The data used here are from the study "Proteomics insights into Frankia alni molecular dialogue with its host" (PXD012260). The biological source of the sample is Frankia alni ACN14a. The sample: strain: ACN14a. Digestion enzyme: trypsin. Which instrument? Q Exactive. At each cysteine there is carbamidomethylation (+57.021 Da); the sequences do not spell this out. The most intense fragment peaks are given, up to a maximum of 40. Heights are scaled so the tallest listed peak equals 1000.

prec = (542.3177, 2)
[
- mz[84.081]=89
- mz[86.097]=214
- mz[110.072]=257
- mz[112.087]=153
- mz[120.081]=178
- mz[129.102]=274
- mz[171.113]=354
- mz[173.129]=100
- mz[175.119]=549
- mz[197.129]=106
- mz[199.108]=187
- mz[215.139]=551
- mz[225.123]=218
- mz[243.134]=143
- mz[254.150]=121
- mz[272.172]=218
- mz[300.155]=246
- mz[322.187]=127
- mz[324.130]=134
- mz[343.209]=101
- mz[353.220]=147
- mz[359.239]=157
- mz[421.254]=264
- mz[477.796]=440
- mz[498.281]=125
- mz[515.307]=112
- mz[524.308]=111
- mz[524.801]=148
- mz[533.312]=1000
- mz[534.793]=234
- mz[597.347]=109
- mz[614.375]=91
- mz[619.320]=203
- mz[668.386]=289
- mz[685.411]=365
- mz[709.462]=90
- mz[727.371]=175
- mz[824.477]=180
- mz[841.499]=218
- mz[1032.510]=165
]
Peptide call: ELGVAVSRPR (prob. 0.99)
Mods: none
Formula: C46H82N16O14
Error: +1.1 ppm
Intensity explained: 66%
Backbone bonds with an ion: 8 of 9
Source protein: Glycosyl transferase (FRAAL1236, Q0RRC3)
Organism: Frankia alni
Measured neutral mass: 1082.621 Da
Residues whose order the peaks leave open: S7-R8
Annotation: 86.097 L/I immonium; 112.087 R-NH3 immonium; 171.113 internal LG; 175.119 y(1); 215.139 a(2); 225.123 b(2)-H2O; 243.134 b(2); 272.172 y(2); 300.155 b(3); 343.209 y(6)++; 421.254 y(8)++; 477.796 y(9)++; 498.281 y(4)-NH3; 515.307 y(4); 533.312 precursor-H2O++; 597.347 y(5)-NH3; 614.375 y(5); 668.386 y(6)-NH3; 685.411 y(6); 824.477 y(8)-NH3; 841.499 y(8)